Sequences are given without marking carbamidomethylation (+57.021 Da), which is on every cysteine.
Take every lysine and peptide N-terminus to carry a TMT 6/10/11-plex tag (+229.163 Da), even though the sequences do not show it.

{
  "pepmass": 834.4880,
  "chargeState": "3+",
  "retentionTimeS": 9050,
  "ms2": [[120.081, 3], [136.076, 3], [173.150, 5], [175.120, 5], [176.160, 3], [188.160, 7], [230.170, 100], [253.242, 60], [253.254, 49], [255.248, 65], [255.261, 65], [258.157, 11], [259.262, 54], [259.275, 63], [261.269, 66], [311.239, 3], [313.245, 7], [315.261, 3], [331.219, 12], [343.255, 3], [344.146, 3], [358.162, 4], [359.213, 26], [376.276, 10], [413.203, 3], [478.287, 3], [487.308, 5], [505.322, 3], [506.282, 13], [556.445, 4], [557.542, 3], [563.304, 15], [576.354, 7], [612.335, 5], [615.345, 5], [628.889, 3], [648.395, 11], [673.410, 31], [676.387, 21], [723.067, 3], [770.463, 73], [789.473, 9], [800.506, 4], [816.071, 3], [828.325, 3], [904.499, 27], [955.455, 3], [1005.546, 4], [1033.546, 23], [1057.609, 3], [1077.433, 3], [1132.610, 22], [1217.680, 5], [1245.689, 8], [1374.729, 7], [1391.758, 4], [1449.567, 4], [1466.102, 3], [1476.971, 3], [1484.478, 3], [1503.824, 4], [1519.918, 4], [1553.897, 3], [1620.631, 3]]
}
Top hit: EFGLIDEVIEKPPAEK, 0.99
Mods: only the fixed ones; Formula: C107[13C]12H192N21[15N]3O33; Precursor mass error: +1.0 ppm; Explained intensity: 45%; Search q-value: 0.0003; Precursor neutral mass: 2500.442 Da; Order not fixed by the main ion series: none
Peak assignments: Imm-F = 120.081; whole tag = 230.170; a1 = 331.219; internal DEV = 344.146; internal IDE = 358.162; b1 = 359.213; y1 = 376.276; a2 = 478.287; y2-H2O = 487.308; y2 = 505.322; b2 = 506.282; b3 = 563.304; y3 = 576.354; y7 2+ = 628.889; a4 = 648.395; y4 = 673.410; b4 = 676.387; y5 = 770.463; b5 = 789.473; b6 = 904.499; a7 = 1005.546; b7 = 1033.546; b8 = 1132.610; b9 = 1245.689; b10 = 1374.729

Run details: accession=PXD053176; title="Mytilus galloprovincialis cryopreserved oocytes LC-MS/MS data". The origin of the sample is Mytilus galloprovincialis. The digestion used trypsin. Instrument of acquisition: LTQ Orbitrap Elite.